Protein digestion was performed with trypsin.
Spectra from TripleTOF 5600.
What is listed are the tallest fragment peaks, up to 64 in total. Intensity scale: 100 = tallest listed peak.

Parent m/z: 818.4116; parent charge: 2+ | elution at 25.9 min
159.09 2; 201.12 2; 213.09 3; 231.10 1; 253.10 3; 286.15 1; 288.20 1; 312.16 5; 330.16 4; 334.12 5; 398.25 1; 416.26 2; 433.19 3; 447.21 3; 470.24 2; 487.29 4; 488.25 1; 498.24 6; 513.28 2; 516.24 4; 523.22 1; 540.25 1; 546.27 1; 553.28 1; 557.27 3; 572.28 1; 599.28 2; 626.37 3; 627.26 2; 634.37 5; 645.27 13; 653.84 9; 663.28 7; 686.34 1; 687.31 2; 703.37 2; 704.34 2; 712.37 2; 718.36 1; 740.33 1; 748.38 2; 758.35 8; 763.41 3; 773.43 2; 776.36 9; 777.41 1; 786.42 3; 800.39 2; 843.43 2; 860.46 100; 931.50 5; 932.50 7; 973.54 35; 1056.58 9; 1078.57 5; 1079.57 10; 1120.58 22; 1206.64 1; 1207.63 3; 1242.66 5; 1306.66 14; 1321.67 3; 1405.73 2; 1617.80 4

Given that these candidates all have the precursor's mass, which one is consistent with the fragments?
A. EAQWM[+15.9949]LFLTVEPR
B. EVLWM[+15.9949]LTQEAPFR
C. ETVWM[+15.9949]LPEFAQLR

Choice C, ETVWM[+15.9949]LPEFAQLR. The counts of b and y ions that match are 1 for A, 0 for B and 17 for C.

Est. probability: 0.99
Peak assignments: 288.20 [y2] | 416.26 [y3] | 487.29 [y4] | 634.37 [y5] | 763.41 [y6] | 860.46 [y7] | 973.54 [y8] | 1120.58 [y9] | 1306.66 [y10] | 653.84 [y10(2+)] | 1405.73 [y11] | 703.37 [y11(2+)] | 231.10 [b2] | 330.16 [b3] | 516.24 [b4] | 663.28 [b5] | 776.36 [b6] | 398.25 [y3-H2O] | 843.43 [y7-NH3] | 1056.58 [y9-CH4SO] | 1242.66 [y10-CH4SO] | 213.09 [b2-H2O] | 312.16 [b3-H2O] | 498.24 [b4-H2O] | 599.28 [b5-CH4SO] | 645.27 [b5-H2O] | 712.37 [b6-CH4SO] | 758.35 [b6-H2O] | 488.25 [a4] | 786.42 [prec-CH4SO(2+)] | 201.12 [int. TV] | 286.15 [int. VW] | 334.12 [int. WM[+15.9949]] | 433.19 [int. VWM[+15.9949]] | 447.21 [int. WM[+15.9949]L] | 546.27 [int. VWM[+15.9949]L] | 159.09 [W immonium]